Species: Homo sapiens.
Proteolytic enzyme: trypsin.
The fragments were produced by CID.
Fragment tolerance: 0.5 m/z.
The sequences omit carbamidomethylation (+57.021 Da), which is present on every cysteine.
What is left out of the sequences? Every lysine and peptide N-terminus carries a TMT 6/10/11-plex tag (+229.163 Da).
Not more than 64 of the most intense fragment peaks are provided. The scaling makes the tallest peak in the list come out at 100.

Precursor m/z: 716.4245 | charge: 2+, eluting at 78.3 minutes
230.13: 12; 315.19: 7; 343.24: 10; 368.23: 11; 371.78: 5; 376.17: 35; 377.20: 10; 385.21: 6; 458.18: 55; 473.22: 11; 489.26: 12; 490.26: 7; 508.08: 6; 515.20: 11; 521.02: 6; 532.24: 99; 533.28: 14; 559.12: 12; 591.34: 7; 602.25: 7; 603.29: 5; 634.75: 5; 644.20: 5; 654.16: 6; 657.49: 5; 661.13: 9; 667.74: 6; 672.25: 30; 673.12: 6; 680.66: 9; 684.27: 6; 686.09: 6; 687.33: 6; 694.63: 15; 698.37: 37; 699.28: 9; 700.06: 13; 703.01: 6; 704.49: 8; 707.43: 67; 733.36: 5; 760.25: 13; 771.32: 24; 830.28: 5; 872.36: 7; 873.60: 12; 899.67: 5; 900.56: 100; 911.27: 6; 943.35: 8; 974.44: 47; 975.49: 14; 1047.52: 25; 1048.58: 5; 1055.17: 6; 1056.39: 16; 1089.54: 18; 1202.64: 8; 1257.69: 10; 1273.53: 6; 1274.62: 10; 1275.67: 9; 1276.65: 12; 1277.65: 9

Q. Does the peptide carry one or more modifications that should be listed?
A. No, nothing to report.

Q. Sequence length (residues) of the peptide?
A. 10 residues in total.

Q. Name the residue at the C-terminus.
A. Residue: arginine (R).

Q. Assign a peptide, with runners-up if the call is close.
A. LDTLVEFPIR
Probability: 99%

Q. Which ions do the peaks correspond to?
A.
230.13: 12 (?); 315.19: 7 (a(1)); 343.24: 10 (b(1)); 368.23: 11 (y(3)-NH3); 371.78: 5 (?); 376.17: 35 (?); 377.20: 10 (?); 385.21: 6 (y(3)); 458.18: 55 (b(2)); 473.22: 11 (?); 489.26: 12 (?); 490.26: 7 (?); 508.08: 6 (?); 515.20: 11 (y(4)-NH3); 521.02: 6 (?); 532.24: 99 (y(4)); 533.28: 14 (y(4) M+1); 559.12: 12 (b(3)); 591.34: 7 (?); 602.25: 7 (?); 603.29: 5 (?); 634.75: 5 (?); 644.20: 5 (?); 654.16: 6 (b(4)-H2O); 657.49: 5 (?); 661.13: 9 (y(5)); 667.74: 6 (?); 672.25: 30 (b(4)); 673.12: 6 (b(4) M+1); 680.66: 9 (?); 684.27: 6 (?); 686.09: 6 (?); 687.33: 6 (?); 694.63: 15 (?); 698.37: 37 (?); 699.28: 9 (?); 700.06: 13 (?); 703.01: 6 (?); 704.49: 8 (?); 707.43: 67 (precursor-H2O^2); 733.36: 5 (?); 760.25: 13 (y(6)); 771.32: 24 (b(5)); 830.28: 5 (?); 872.36: 7 (a(6)); 873.60: 12 (y(7)); 899.67: 5 (?); 900.56: 100 (b(6)); 911.27: 6 (?); 943.35: 8 (?); 974.44: 47 (y(8)); 975.49: 14 (y(8) M+1); 1047.52: 25 (b(7)); 1048.58: 5 (b(7) M+1); 1055.17: 6 (?); 1056.39: 16 (?); 1089.54: 18 (y(9)); 1202.64: 8 (?); 1257.69: 10 (b(9)); 1273.53: 6 (?); 1274.62: 10 (?); 1275.67: 9 (?); 1276.65: 12 (?); 1277.65: 9 (?)

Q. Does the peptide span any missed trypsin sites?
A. Zero missed sites.